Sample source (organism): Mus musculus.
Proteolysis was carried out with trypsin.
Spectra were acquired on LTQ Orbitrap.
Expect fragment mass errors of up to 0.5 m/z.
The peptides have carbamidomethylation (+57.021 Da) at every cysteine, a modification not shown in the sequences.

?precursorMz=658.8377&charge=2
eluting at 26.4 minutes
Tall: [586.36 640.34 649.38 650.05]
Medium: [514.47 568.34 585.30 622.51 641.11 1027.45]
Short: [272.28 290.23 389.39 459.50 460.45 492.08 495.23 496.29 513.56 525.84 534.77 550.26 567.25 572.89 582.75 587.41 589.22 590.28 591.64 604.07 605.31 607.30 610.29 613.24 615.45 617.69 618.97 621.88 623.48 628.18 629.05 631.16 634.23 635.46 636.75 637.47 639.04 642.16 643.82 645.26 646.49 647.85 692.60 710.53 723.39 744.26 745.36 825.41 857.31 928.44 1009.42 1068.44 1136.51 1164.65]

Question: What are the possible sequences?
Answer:
1) FTNEDHLAVHK(+6): 99%

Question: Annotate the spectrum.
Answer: 290.23 -> y(2) +HK(+6), 389.39 -> y(3) +V, 460.45 -> y(4) +A, 710.53 -> y(6) +HL, 825.41 -> y(7) +D, 1068.44 -> y(9) +NE, 585.30 -> y(10) 2+ +T, 492.08 -> b(4), 607.30 -> b(5) +D, 744.26 -> b(6) +H, 857.31 -> b(7) +L, 928.44 -> b(8) +A, 1027.45 -> b(9) +V, 514.47 -> b(9) 2+, 1164.65 -> b(10) +H, 582.75 -> b(10) 2+, 272.28 -> y(2)-H2O, 589.22 -> b(5)-H2O, 590.28 -> b(5)-NH3, 1009.42 -> b(9)-H2O, 650.05 -> parent-H2O 2+

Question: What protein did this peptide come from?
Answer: Cyclic AMP-dependent transcription factor ATF-2 (Atf2, P16951), residues 18 to 28 (shared; other genes: 3).

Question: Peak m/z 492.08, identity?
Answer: m/z 492.08 is identified as b(4), representing the first 4 residues (FTNE), charge 1+.

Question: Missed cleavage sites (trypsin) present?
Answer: None.